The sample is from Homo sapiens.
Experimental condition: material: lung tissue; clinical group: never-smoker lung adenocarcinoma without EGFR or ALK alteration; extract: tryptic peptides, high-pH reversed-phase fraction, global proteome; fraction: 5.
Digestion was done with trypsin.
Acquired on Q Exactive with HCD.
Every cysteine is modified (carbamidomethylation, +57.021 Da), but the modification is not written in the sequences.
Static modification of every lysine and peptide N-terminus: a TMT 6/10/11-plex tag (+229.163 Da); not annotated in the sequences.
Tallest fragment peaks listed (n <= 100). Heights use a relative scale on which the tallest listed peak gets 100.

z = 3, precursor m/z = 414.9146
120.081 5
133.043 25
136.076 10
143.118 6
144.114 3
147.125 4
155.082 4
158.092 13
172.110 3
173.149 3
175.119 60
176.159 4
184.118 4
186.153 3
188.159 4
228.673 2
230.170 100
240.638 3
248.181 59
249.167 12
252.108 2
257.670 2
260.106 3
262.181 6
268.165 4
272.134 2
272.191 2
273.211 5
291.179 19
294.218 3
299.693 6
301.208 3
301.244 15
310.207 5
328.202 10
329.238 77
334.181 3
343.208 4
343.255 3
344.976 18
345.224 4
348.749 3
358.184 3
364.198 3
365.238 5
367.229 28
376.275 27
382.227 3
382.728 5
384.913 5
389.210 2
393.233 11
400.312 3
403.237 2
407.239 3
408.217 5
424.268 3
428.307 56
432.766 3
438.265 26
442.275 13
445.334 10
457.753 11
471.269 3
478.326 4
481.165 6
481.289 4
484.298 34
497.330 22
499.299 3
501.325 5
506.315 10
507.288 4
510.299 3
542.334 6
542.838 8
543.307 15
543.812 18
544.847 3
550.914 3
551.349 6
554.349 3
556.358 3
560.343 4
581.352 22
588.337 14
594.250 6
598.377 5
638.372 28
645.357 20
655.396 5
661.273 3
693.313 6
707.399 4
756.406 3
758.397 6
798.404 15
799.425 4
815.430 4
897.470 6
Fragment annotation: C(cam) immonium = 133.043 | internal GP = 155.082 | y1-NH3 = 158.092 | y1 = 175.119 | intact tag = 230.170 | internal VC = 260.106 | internal PGL = 268.165 | y5-NH3(2+) = 291.179 | y5(2+) = 299.693 | a1 = 301.244 | y6(2+) = 328.202 | b1 = 329.238 | a2 = 400.312 | y7(2+) = 408.217 | internal PGLR = 424.268 | b2 = 428.307 | y8(2+) = 457.753 | y4-NH3 = 484.298 | y4 = 501.325 | a3 = 560.343 | y5-NH3 = 581.352 | b3 = 588.337 | y5 = 598.377 | y6-NH3 = 638.372 | b4 = 645.357 | y6 = 655.396 | y7-NH3 = 798.404 | b6 = 799.425 | y7 = 815.430 | y8-NH3 = 897.470
Best candidate: VVCGPGLRR
Chance of being right: 99%
Also possible: none found
Mods: only the fixed ones; Molecular formula: C50[13C]4H96N17[15N]O13S; Theoretical neutral mass: 1241.7230 Da; Precursor error: -0.8 ppm